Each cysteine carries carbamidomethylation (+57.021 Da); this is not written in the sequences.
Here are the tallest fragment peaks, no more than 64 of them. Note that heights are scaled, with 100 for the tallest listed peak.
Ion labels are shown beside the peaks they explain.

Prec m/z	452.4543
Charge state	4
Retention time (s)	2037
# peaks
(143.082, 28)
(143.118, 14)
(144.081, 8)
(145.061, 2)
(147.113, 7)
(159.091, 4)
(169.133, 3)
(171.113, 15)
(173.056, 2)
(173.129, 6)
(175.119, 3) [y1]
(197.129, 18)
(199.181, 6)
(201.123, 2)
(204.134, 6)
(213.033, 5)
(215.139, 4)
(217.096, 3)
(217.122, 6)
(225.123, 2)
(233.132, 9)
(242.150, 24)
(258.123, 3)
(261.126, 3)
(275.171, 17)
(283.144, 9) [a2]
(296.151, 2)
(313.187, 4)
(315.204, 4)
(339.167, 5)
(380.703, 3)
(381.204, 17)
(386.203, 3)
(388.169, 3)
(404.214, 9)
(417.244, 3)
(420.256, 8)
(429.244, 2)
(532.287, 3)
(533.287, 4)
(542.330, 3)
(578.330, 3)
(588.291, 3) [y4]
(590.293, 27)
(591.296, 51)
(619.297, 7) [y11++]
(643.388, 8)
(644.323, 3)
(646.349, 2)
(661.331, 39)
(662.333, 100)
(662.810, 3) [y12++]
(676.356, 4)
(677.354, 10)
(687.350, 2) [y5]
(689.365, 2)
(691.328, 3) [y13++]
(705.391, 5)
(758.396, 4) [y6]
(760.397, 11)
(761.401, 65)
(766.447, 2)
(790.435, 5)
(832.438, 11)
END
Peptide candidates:
1) YFDGSGGNNHAVEHFR (90%)
PTMs: none
Chemical formula: C79H107N25O25
Mass error: +0.6 ppm
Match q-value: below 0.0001
Species: Bos taurus

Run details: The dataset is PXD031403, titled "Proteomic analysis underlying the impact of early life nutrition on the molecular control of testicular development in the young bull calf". The sample was prepared from Bos taurus. Testis tissue homogenized, digested with PreOmics iST kit; label-free DDA on Q Exactive HF-X with M-Class UPLC, C18 column, 85 min gradient. Recorded for this sample: material: testes parenchyma. Proteolysis: trypsin. Fragmentation by HCD.